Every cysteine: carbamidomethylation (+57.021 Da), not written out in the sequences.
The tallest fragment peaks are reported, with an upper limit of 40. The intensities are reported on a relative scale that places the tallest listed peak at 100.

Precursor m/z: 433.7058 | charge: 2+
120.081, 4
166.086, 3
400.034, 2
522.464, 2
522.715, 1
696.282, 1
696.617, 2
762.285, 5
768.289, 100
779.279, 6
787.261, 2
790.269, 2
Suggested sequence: LYHSEAF
Certainty: tentative
Interpreted peaks:
mz,ion
120.08,F immonium
166.09,y1+

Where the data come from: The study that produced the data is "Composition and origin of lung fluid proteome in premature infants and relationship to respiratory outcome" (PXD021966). Organism: Homo sapiens. Experimental condition: material: tracheal aspirate; clinical group: intubated premature infant with lung injury. Proteolysis was carried out with trypsin. Precursors were fragmented using HCD; instrument: Q Exactive.